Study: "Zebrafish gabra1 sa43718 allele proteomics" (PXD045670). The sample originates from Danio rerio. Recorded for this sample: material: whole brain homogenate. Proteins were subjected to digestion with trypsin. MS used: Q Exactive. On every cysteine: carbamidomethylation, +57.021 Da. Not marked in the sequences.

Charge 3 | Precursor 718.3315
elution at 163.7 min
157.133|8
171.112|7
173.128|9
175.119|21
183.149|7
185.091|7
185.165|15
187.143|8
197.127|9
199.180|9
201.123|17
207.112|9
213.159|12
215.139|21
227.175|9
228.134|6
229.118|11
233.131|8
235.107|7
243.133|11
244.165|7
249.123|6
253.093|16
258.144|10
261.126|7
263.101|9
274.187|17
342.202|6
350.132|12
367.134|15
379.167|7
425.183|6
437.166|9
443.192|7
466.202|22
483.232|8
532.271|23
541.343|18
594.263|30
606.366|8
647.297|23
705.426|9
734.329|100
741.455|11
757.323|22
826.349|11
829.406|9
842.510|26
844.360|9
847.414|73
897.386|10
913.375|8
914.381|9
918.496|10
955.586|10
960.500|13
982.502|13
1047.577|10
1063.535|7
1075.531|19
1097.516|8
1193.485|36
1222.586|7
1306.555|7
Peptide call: DHNVQYSSFDILSDEEVR (prob. 0.99)
Modifications: none | Elemental formula: C92H137N25O35 | Error: +0.8 ppm | Share of listed intensity explained: 67% | Bonds covered: 15 of 17 | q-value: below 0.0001 | Source protein: Glutaredoxin 3 (glrx3, Q5XJ54) | Protein positions: 162-179 | Organism: Danio rerio | Observed mass: 2151.973 Da | Residues whose order the peaks leave open: D1-H2
Annotation: y1 +R = 175.119, y2 +V = 274.187, y4 +EE = 532.271, y5 +D = 647.297, y6 +S = 734.329, y7 +L = 847.414, y8 +I = 960.500, y9 +D = 1075.531, y10 +F = 1222.586, b2 +DH = 253.093, b3 +N = 367.134, b4 +V = 466.202, b5 +Q = 594.263, b6 +Y = 757.323, b6++ = 379.167, b7 +S = 844.360, b10 +SFD = 1193.485, b11 +I = 1306.555, y7-H2O = 829.406, b7-H2O = 826.349, b8-H2O = 913.375, internal LS-CO = 173.128, internal IL-CO = 199.180, internal LS = 201.123, internal SF-CO = 207.112, internal IL = 227.175, internal VQ = 228.134, internal DI = 229.118, internal SF = 235.107, internal FD = 263.101, internal DIL = 342.202, internal SFD = 350.132, internal SSFD = 437.166, b8-H2O M+1 = 914.381